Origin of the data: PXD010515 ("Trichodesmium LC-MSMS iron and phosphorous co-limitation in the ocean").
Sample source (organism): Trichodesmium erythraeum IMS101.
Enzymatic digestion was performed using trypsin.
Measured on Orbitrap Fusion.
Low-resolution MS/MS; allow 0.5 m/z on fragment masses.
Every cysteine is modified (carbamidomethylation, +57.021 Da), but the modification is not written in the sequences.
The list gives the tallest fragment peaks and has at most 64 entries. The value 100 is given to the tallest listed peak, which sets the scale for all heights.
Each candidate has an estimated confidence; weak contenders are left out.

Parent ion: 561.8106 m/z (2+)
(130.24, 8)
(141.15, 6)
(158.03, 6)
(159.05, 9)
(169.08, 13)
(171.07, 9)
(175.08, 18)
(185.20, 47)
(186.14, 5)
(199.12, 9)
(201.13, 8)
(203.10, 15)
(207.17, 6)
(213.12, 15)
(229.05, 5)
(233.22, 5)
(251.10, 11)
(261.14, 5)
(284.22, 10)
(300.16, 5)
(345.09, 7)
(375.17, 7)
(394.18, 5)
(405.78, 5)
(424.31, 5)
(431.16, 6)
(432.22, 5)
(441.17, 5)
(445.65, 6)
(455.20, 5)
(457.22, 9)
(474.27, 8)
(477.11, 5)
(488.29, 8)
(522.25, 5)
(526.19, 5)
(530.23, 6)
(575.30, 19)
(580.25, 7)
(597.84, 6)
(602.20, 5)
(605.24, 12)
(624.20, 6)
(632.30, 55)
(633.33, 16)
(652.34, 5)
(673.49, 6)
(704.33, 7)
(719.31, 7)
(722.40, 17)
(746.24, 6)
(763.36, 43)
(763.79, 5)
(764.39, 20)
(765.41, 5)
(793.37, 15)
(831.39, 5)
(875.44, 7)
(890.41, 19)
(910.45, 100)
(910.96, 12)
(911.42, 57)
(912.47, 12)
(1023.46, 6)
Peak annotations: [(175.08, "y1 +R"), (474.27, "y3 +WI"), (575.30, "y4 +T"), (632.30, "y5 +G"), (763.36, "y6 +M"), (910.45, "y7 +F"), (1023.46, "y8 +I"), (213.12, "b2 +VI"), (158.03, "y1-NH3"), (457.22, "y3-NH3"), (746.24, "y6-NH3"), (530.23, "b5-H2O"), (185.20, "a2"), (159.05, "W immonium"), (633.33, "y5 M+1")]
Putative peptide: VIFMGTWIR
Match confidence: 99%
Other contenders: n/a
Monoisotopic mass: 1121.6056 Da
Matched intensity: 46%
Bonds covered: 7 of 8
Taxon: Trichodesmium erythraeum
Stretches of unproven order: W7-I8